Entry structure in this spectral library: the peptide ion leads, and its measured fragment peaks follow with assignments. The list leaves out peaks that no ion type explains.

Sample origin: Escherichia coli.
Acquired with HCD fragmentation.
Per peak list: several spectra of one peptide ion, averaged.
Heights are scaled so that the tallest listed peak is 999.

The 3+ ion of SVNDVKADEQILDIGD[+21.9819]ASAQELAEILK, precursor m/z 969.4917
230.079:345 "internal ND"|242.152:422 "internal QI"|260.199:793 "y2"|373.284:360 "y3"|416.181:933 "b4"
487.256:299 "a5"|515.252:350 "b5"|573.367:238 "y5"|714.375:379 "b7"|740.391:432 "y14 2+"
829.415:261 "b8"|867.920:407 "b16 2+"|907.470:498 "y25 3+"|943.559:238 "y8"|963.494:266 "p-H2O 3+"
1014.588:285 "y9"|1039.550:338 "y19 2+"|1086.512:582 "b10"|1097.056:308 "y20 2+"|1101.626:454 "y10"
1111.025:352 "b21 2+"|1132.578:894 "y21 2+"|1171.620:435 "a11"|1172.655:599 "y11"|1196.631:999 "y22 2+"
1199.600:302 "b11"|1246.155:301 "y23 2+"|1267.611:683 "b24 2+"|1324.152:237 "b25 2+"|1360.692:255 "y25 2+"
1366.694:529 "y13"|1427.709:390 "b13"|1594.802:257 "y15"
P(correct): 99%

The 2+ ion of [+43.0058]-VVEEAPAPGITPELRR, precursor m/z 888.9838
143.081:33 "b1"|175.119:120 "y1"|201.124:33 "internal VE-CO"|229.119:46 "internal VE"|242.150:71 "b2"
259.092:41 "internal EE"|330.130:22 "internal EEA"|358.162:65 "internal VEE"|371.194:70 "b3"|444.305:47 "y3"
500.233:80 "b4"|511.297:42 "y9-NH3 2+"|519.807:70 "y9 2+"|571.273:31 "b5"|603.852:123 "y11 2+"
639.370:223 "y12 2+"|653.373:25 "y5-NH3"|670.405:22 "y5"|703.893:72 "y13 2+"|768.414:22 "y14 2+"
817.948:43 "y15 2+"|879.984:36 "p-H2O 2+"|880.472:999 "p-NH3 2+"|1021.584:65 "y9-NH3"|1038.615:47 "y9"
1189.670:121 "y11-NH3"|1206.699:102 "y11"
P(correct): 99%